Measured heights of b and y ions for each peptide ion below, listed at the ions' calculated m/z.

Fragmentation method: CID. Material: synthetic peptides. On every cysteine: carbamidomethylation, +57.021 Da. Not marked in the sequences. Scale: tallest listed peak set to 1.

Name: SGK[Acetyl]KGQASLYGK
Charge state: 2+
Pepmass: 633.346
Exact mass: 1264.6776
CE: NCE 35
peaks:
	204.134 ... 0.13 <y(2)>
	314.674 ... 0.01 <b(6)++>
	315.166 ... 0.51 <b(3)>
	367.198 ... 0.27 <y(3)>
	443.261 ... 0.04 <b(4)>
	450.251 ... 0.01 <b(9)++>
	476.267 ... 0.04 <y(9)++>
	480.282 ... 0.11 <y(4)>
	500.283 ... 0.05 <b(5)>
	531.783 ... 0.02 <b(10)++>
	560.293 ... 0.02 <b(11)++>
	561.319 ... 0.23 <y(10)++>
	567.314 ... 0.18 <y(5)>
	589.830 ... 0.09 <y(11)++>
	628.341 ... 0.03 <b(6)>
	638.351 ... 0.03 <y(6)>
	699.378 ... 0.11 <b(7)>
	766.409 ... 0.06 <y(7)>
	786.410 ... 0.05 <b(8)>
	823.431 ... 1.00 <y(8)>
	899.495 ... 0.20 <b(9)>
	951.526 ... 0.42 <y(9)>
	1062.558 ... 0.29 <b(10)>
	1119.579 ... 0.10 <b(11)>

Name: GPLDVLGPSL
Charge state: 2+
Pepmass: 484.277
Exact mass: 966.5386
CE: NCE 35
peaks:
	219.134 ... 0.02 <y(2)>
	268.166 ... 0.05 <b(3)>
	316.187 ... 0.15 <y(3)>
	373.208 ... 0.76 <y(4)>
	383.193 ... 0.30 <b(4)>
	585.361 ... 0.28 <y(6)>
	595.345 ... 1.00 <b(6)>
	652.366 ... 0.05 <b(7)>
	700.388 ... 0.04 <y(7)>
	836.451 ... 0.06 <b(9)>

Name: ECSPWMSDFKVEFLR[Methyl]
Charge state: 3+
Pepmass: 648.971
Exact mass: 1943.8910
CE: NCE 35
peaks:
	189.135 ... 0.01 <y(1)>
	290.081 ... 0.03 <b(2)>
	302.219 ... 0.03 <y(2)>
	339.203 ... 0.01 <y(5)++>
	403.250 ... 0.07 <y(6)++>
	449.287 ... 0.09 <y(3)>
	476.784 ... 0.19 <y(7)++>
	534.298 ... 0.16 <y(8)++>
	578.330 ... 1.00 <y(4)>
	634.757 ... 0.06 <b(10)++>
	643.334 ... 0.10 <y(10)++>
	677.398 ... 0.11 <y(5)>
	736.374 ... 0.15 <y(11)++>
	784.900 ... 0.83 <y(12)++>
	828.416 ... 0.66 <y(13)++>
	952.561 ... 0.01 <y(7)>

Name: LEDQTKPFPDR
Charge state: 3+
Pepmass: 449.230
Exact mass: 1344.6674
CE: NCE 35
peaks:
	175.119 ... 0.03 <y(1)>
	194.103 ... 0.04 <y(3)++>
	243.134 ... 0.02 <b(2)>
	316.164 ... 1.00 <y(5)++>
	358.161 ... 0.52 <b(3)>
	387.199 ... 0.39 <y(3)>
	406.711 ... 0.06 <b(7)++>
	430.735 ... 0.39 <y(7)++>
	480.245 ... 0.12 <b(8)++>
	486.219 ... 0.04 <b(4)>
	494.764 ... 0.02 <y(8)++>
	534.267 ... 0.08 <y(4)>
	552.278 ... 0.04 <y(9)++>
	586.285 ... 0.02 <b(10)++>
	587.267 ... 0.03 <b(5)>
	616.799 ... 0.08 <y(10)++>
	631.320 ... 0.49 <y(5)>
	715.362 ... 0.34 <b(6)>

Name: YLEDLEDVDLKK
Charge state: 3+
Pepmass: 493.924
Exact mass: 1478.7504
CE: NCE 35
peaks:
	277.155 ... 0.09 <b(2)>
	301.697 ... 0.02 <y(5)++>
	359.211 ... 0.03 <y(6)++>
	388.292 ... 0.01 <y(3)>
	423.732 ... 0.01 <y(7)++>
	480.274 ... 0.04 <y(8)++>
	503.319 ... 0.02 <y(4)>
	521.224 ... 0.01 <b(4)>
	537.787 ... 0.08 <y(9)++>
	602.387 ... 1.00 <y(5)>
	634.308 ... 0.01 <b(5)>
	658.851 ... 0.25 <y(11)++>
	717.414 ... 0.02 <y(6)>
	878.378 ... 0.01 <b(7)>

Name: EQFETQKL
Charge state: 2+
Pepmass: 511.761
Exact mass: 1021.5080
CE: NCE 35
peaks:
	258.108 ... 0.09 <b(2)>
	260.197 ... 0.36 <y(2)>
	383.211 ... 0.15 <y(6)++>
	388.255 ... 0.29 <y(3)>
	405.177 ... 0.03 <b(3)>
	446.214 ... 0.37 <b(7)++>
	447.240 ... 0.04 <y(7)++>
	489.303 ... 1.00 <y(4)>
	534.219 ... 0.03 <b(4)>
	618.346 ... 0.41 <y(5)>
	635.267 ... 0.04 <b(5)>
	763.326 ... 0.09 <b(6)>
	765.414 ... 0.46 <y(6)>
	891.421 ... 0.04 <b(7)>

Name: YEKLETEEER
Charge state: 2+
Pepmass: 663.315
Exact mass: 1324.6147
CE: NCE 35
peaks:
	293.113 ... 0.13 <b(2)>
	304.162 ... 0.72 <y(2)>
	421.208 ... 0.16 <b(3)>
	433.204 ... 0.28 <y(3)>
	453.214 ... 0.02 <y(7)++>
	511.737 ... 0.02 <b(8)++>
	517.262 ... 0.10 <y(8)++>
	534.292 ... 0.16 <b(4)>
	562.247 ... 0.22 <y(4)>
	581.783 ... 0.01 <y(9)++>
	663.294 ... 0.02 <y(5)>
	764.383 ... 0.10 <b(6)>
	792.337 ... 0.77 <y(6)>
	893.425 ... 0.16 <b(7)>
	905.421 ... 1.00 <y(7)>
	1022.468 ... 0.61 <b(8)>
	1151.510 ... 0.18 <b(9)>